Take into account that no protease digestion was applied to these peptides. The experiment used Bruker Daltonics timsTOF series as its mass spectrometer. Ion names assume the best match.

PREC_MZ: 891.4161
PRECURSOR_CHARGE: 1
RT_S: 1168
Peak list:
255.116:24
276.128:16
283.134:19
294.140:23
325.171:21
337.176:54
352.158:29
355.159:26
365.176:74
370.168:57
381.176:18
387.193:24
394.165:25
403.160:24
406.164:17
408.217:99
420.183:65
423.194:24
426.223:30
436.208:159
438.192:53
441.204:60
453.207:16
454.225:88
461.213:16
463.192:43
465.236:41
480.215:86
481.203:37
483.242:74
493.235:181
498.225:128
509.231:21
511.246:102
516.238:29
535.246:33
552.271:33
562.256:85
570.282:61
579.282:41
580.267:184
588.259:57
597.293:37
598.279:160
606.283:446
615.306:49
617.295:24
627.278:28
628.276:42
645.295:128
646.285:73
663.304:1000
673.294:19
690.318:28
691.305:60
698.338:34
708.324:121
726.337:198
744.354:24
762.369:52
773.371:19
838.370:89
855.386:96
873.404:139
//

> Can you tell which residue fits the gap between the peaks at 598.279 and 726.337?
Between the peaks lies a gap of 128.058, matching glutamine (Q), for which the residue mass is 128.059.

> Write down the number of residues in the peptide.
9 residues in total.

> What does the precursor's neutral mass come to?
Multiplying (m/z − 1.00728) by 1 gives a neutral mass of 890.409 Da.

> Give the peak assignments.
m/z 276.128: y2-18
m/z 283.134: GPAG internal
m/z 294.140: y2
m/z 365.176: b4-18
m/z 381.176: y3
m/z 420.183: y4-18
m/z 438.192: y4
m/z 441.204: PAGSQ internal
m/z 454.225: b5
m/z 493.235: b6-18
m/z 509.231: y5
m/z 511.246: b6
m/z 570.282: a7
m/z 580.267: b7-18
m/z 598.279: b7
m/z 606.283: y6
m/z 645.295: y7-18
m/z 646.285: y7-17
m/z 663.304: y7
m/z 698.338: a8
m/z 708.324: b8-18
m/z 726.337: b8
m/z 744.354: y8-18
m/z 762.369: y8
m/z 873.404: precursor-18

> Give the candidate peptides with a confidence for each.
1. EVGPAGSQF | 99%

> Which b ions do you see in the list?
b5, b6, b7 and b8.

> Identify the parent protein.
Inactive rhomboid protein 1 (RHBDF1, Q96CC6), residues 716 to 724; the same sequence is also encoded elsewhere (other genes: 1).